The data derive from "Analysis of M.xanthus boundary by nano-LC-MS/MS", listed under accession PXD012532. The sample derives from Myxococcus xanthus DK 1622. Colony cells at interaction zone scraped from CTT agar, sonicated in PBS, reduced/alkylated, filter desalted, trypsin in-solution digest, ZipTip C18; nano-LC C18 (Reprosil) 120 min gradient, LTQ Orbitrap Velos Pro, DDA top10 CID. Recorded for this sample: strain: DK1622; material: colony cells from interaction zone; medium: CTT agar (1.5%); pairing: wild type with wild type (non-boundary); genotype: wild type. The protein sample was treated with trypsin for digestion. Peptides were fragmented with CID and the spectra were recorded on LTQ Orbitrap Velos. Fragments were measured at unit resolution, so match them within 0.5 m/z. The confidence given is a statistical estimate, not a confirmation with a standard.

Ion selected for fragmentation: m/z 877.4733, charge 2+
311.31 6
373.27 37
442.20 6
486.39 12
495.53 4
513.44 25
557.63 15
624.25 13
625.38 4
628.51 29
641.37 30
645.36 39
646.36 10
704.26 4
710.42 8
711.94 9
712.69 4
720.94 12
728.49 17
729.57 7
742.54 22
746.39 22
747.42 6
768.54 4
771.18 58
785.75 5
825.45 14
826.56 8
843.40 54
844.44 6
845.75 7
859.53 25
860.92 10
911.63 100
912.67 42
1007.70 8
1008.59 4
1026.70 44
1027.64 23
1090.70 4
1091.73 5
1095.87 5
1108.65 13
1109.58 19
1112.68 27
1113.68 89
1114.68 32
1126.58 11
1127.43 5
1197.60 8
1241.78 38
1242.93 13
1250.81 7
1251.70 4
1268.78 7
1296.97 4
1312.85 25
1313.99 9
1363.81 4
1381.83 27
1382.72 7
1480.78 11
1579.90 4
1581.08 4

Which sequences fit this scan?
{"ALEQAQSDPSVAAIVVR": "very high"}

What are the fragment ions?
y3 at 373.27, y4 at 486.39, y6 at 628.51, y9 at 911.63, y10 at 1026.70, y11 at 1113.68, y12 at 1241.78, y13 at 1312.85, y14²⁺ at 720.94, y15²⁺ at 785.75, b4 at 442.20, b5 at 513.44, b6 at 641.37, b7 at 728.49, b8 at 843.40, b11 at 1126.58, b12 at 1197.60, b13 at 1268.78, b14 at 1381.83, b15 at 1480.78, b16 at 1579.90, y14-H2O²⁺ at 711.94, b6-NH3 at 624.25, b7-H2O at 710.42, b8-H2O at 825.45, b11-H2O at 1108.65, b11-NH3 at 1109.58, b13-H2O at 1250.81, b14-H2O at 1363.81, y11²⁺ or y5 at 557.63, b6-NH3 13C at 625.38, b7 13C at 729.57, b8-H2O 13C at 826.56, b8 13C at 844.44, y9 13C at 912.67, y11 13C at 1114.68, b11 13C at 1127.43, y12 13C at 1242.93, y13 13C at 1313.99, b14 13C at 1382.72, b16 13C at 1581.08

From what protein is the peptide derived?
Signal peptide peptidase SppA, 36K type (sppA, Q1D9H3), residues 570 to 586.

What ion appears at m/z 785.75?
m/z 785.75 is assigned as y15²⁺, that is, the last 15 residues (EQAQSDPSVAAIVVR), charge 2+.

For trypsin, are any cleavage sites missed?
The peptide contains none.